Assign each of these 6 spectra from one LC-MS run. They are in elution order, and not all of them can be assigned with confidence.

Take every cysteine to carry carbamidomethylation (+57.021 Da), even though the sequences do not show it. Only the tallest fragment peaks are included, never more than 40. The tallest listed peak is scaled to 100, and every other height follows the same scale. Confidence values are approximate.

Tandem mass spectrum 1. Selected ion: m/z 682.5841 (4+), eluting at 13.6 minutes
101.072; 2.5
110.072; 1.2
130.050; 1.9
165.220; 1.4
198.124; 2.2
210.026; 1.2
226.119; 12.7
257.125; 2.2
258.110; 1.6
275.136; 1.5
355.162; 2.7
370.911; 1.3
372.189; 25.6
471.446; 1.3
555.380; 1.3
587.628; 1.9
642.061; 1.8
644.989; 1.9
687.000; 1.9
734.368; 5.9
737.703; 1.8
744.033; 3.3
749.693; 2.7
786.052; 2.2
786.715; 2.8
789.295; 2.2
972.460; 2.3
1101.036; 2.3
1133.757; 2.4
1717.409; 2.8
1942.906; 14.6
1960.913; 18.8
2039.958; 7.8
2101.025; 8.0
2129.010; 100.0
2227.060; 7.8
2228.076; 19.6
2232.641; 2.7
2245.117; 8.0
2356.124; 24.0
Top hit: no confident match

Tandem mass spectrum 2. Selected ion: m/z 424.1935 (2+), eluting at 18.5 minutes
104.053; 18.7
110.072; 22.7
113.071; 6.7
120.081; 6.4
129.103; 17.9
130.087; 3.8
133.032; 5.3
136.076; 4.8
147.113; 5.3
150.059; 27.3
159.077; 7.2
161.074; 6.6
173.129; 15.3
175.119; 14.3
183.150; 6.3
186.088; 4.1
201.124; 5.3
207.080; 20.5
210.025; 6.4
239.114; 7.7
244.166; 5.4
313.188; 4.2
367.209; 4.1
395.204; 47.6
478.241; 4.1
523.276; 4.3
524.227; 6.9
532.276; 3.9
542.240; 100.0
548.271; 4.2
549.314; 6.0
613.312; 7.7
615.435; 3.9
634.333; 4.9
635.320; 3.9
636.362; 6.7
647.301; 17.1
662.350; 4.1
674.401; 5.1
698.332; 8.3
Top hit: no confident match

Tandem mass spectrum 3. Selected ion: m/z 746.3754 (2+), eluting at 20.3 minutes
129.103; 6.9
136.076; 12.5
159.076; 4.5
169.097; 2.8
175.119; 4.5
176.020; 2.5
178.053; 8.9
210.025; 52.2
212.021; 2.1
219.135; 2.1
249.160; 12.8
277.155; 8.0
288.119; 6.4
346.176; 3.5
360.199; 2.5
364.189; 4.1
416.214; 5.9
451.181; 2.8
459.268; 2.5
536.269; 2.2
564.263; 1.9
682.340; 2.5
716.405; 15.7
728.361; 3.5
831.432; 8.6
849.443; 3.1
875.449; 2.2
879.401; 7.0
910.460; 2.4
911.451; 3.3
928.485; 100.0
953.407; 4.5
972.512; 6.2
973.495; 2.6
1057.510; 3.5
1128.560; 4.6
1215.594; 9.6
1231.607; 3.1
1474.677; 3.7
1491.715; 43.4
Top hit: no reliable match

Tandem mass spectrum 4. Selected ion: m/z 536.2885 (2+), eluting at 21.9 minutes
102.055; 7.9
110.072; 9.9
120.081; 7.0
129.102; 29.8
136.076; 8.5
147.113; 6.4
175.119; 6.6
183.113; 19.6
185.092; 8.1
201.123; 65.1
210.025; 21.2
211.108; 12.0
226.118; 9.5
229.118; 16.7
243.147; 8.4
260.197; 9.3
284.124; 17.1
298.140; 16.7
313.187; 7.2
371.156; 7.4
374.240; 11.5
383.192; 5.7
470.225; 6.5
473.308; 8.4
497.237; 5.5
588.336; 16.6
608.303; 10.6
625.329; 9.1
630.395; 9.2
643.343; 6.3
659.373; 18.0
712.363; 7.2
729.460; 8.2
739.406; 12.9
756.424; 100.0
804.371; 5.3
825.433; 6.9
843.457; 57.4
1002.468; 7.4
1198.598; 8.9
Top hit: none found

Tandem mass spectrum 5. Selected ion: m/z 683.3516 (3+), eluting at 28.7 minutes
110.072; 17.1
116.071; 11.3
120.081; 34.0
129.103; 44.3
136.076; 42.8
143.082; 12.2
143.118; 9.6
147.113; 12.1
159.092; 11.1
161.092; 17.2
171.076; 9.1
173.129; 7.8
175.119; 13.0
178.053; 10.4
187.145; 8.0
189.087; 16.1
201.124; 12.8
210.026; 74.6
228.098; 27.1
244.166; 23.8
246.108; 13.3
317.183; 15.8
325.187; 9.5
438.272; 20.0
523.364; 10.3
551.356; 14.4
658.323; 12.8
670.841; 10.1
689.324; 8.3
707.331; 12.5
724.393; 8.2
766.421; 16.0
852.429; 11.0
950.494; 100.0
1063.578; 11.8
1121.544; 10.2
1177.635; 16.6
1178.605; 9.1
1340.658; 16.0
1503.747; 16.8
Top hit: unidentified

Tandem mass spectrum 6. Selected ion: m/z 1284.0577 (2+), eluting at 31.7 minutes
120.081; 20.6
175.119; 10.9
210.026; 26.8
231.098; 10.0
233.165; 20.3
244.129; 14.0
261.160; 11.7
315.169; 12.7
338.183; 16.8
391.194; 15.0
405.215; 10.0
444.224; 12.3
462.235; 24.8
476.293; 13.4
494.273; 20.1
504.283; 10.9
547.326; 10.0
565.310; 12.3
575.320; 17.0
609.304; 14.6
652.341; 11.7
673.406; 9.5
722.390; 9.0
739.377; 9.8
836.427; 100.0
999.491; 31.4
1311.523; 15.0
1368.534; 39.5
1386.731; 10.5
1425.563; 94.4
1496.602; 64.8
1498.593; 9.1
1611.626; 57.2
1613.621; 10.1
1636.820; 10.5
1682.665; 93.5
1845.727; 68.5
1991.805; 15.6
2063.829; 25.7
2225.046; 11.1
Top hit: unidentified

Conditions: The analysed material came from Acanthamoeba castellanii str. Neff. Experimental condition: strain: Neff; material: purified mature cyst walls. Enzyme used for proteolysis: trypsin.